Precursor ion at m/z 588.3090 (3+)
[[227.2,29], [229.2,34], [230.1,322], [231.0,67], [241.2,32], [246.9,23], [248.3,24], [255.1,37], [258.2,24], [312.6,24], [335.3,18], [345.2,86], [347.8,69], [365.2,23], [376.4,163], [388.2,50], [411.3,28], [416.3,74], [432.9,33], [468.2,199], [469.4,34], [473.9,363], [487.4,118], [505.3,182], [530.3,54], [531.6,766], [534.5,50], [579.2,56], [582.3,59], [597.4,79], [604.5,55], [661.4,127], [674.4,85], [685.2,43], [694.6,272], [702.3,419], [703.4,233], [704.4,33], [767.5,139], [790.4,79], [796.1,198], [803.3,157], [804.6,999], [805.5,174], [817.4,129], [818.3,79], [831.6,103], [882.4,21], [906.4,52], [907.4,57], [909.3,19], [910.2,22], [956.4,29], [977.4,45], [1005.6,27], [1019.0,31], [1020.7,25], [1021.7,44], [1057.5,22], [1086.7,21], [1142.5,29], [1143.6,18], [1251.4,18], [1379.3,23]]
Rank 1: (+229.16)-WNGDDREGVEK(+229.16) [very strong]
Modifications: a TMT 6/10/11-plex tag on the N-terminus and a TMT 6/10/11-plex tag on K11; Chemical formula: C70[13C]8H121N19[15N]2O25; Precursor mass error: +0.0 ppm; Backbone bonds with an ion: 9 of 10; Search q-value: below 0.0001; From protein: Unconventional myosin-Ia (Myo1a, O88329); Protein positions: 649-659; Neutral mass: 1761.905 Da; Stretches of unproven order: G3-D4
Peak assignments: 376.4 [y1] | 388.2 [a1] | 416.3 [b1] | 473.9 [y6 2+] | 487.4 [b6 2+] | 505.3 [y2] | 530.3 [b2] | 531.6 [y7 2+] | 604.5 [y3] | 661.4 [y4] | 674.4 [y10 2+] | 694.6 [b10 2+] | 702.3 [b4] | 703.4 [b4 isotope] | 790.4 [y5] | 817.4 [b5] | 818.3 [b5 isotope] | 956.4 [b6-NH3] | 1142.5 [b8-NH3] | 1143.6 [b8-NH3 isotope]

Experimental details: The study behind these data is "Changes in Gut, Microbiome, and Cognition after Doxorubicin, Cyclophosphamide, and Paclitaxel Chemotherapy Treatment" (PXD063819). Taxonomy: Mus musculus. The digest was prepared with trypsin. Measured on Orbitrap Eclipse. The fragment scans are low resolution (about ±0.5 m/z).